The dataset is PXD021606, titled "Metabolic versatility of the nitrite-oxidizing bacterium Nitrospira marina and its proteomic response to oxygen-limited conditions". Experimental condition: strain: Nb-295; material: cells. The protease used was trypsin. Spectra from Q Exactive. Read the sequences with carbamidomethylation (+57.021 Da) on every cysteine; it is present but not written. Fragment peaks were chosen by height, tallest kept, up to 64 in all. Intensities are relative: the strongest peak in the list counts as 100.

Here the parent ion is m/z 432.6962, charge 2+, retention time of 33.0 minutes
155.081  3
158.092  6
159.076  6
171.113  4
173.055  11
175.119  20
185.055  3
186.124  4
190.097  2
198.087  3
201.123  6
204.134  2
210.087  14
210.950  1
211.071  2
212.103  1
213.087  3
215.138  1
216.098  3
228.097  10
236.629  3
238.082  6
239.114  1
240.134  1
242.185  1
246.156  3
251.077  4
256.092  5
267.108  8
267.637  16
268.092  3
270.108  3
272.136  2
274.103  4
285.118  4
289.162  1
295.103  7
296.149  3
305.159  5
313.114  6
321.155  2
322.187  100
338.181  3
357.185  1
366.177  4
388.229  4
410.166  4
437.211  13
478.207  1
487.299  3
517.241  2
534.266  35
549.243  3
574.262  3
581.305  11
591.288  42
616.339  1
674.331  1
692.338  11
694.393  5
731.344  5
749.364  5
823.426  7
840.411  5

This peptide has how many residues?
Peptide length = 8 residues.

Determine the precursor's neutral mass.
863.378 Da, the result of (m/z minus 1.00728) times 2.

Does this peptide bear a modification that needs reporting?
Reportable modification: yes; deamidation on N1.

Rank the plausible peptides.
#1 N(deam)GTGPDFR - near certain

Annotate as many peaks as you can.
322.187 [y2], 591.288 [y5], 534.266 [y4], 175.119 [y1], 267.637 [y4++], 437.211 [y3], 173.055 [b2], 692.338 [y6], 159.076 [internal-GT], 158.092 [y1-NH3], 313.114 [b4-H2O], 731.344 [y7-H2O], 256.092 [b3-H2O], 305.159 [y2-NH3], 410.166 [b5-H2O], 366.177 [y7-H2O++], 274.103 [b3], 216.098 [internal-GTG], 296.149 [y5++], 155.081 [internal-GP], 198.087 [internal-GTG-H2O], 270.108 [internal-GPD], 574.262 [y5-NH3], 213.087 [internal-PD], 517.241 [y4-NH3], 674.331 [y6-H2O]

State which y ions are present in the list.
y1, y2, y3, y4, y5 and y6.